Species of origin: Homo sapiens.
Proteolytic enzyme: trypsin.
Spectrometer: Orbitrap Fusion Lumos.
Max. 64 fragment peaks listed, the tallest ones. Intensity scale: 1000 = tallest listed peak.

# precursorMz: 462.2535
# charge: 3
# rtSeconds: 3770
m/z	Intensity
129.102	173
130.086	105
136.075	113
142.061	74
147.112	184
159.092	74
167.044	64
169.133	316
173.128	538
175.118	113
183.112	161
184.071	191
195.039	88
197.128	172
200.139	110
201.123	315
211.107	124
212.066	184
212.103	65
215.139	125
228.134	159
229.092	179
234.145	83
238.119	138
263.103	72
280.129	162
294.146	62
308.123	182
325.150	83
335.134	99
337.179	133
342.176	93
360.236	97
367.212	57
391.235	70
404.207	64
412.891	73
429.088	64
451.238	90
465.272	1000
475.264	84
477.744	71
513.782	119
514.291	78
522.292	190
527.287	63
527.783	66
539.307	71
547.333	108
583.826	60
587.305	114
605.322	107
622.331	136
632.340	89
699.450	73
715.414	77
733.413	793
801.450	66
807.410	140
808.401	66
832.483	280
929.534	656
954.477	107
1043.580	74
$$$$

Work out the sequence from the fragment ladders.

In neutral form, the 3+ precursor at m/z 462.2535 has a mass of 1383.739 Da.

From a start of water plus a proton (19.018), the y ions read from the C-terminal end:
y1 147.112: +128.094 = K
y3 391.235: +244.123 = a gap that could be F + P, or L/I + M
y4 547.333: +156.098 = R
y5 733.413: +186.080 = W
y6 832.483: +99.070 = V
y7 929.534: +97.051 = P
y8 1043.580: +114.046 = N
Step from the last y ion to MH+: 341.17 = a stretch that the mass alone does not identify

Starting from a proton (1.007), the b series reads from the N-terminus:
b2 229.092: +228.085 = a gap that could be M + P, or N + N
b3 342.176: +113.084 = L/I

Together the steps give {228.085}LNPVWR{244.123}K, with each open stretch written as its mass. I and L are not distinguished.

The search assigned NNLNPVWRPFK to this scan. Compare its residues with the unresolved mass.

228.085 = NN (calculated 228.086)
244.123 = PF (calculated 244.121)
The peptide's calculated mass is 1383.741 Da.

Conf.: almost certain
Annotation: y1-H2O (129.102), y1-NH3 (130.086), y1 (147.112), immonium W (159.092), int PV-CO (169.133), int PV (197.128), int NL-CO (200.139), b2-NH3 (212.066), int NP (212.103), int NL (228.134), b2 (229.092), b3-NH3 (325.150), b3 (342.176), y5²⁺ (367.212), y3 (391.235), y7²⁺ (465.272), y8-NH3²⁺ (513.782), y8²⁺ (522.292), int PVWR (539.307), y4 (547.333), int WRPF (587.305), y5 (733.413), y6 (832.483), y7 (929.534), y8 (1043.580)